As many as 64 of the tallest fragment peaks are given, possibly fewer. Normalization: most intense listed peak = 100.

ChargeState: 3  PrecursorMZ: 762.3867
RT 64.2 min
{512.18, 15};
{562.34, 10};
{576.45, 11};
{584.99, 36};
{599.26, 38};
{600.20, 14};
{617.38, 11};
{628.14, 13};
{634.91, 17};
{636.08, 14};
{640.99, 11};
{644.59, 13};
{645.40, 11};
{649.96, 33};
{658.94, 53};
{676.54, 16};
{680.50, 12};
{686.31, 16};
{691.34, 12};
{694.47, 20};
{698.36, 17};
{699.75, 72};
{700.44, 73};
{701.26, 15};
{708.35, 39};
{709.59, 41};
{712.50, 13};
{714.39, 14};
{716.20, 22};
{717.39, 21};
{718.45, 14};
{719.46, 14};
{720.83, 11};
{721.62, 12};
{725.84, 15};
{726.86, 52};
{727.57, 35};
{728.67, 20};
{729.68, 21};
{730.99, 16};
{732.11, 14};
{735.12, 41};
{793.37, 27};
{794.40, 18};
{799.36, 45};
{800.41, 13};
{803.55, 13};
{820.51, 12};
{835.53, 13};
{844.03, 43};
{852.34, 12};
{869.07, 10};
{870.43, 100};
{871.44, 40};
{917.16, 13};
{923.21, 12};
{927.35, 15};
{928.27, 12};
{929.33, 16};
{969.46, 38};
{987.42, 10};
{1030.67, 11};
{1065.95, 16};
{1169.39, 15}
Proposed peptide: AVATGK[Label:13C(6)15N(2)]M[Oxidation]DENQFVAVTSTNAAK[Label:13C(6)15N(2)]
Probability: 90%
PTMs: a heavy SILAC label on K6, oxidation on M7 and a heavy SILAC label on K22; Chemical formula: C83[13C]12H157N23[15N]4O35S; Calculated monoisotopic mass: 2284.1340 Da; Mass error: +1.9 ppm; Intensity explained: 42%; Backbone bonds with an ion: 10 of 21; Observed mass: 2284.138 Da; Order taken from the database: A1-E9, N10-Q11, T18-A20
Assignments: y9 = 870.43, y7 = 700.44, b12(2+) = 658.94, y8 = 799.36, b16(2+) = 844.03, y9 isotope = 871.44, b13(2+) = 708.35, y10 = 969.46, y6 = 599.26, b11(2+) = 584.99, b21(2+) = 1065.95, y7 isotope = 701.26, y5 = 512.18, b9 = 927.35, b11 = 1169.39, y6 isotope = 600.20, y8 isotope = 800.41, b20(2+) = 1030.67

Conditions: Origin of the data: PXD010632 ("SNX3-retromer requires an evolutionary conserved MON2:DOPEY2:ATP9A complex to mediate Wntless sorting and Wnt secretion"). The sample comes from Homo sapiens. Conditions of this sample: strain: RPE-1; material: cell lysate; extract: GFP nanotrap immunoprecipitation; silac channels: GFP (light), GFP-SNX3 (medium), GFP-SNX12 (heavy). Digestion enzyme: trypsin. MS2 spectra: CID, acquired on LTQ Orbitrap Velos. Expect fragment mass errors of up to 0.5 m/z.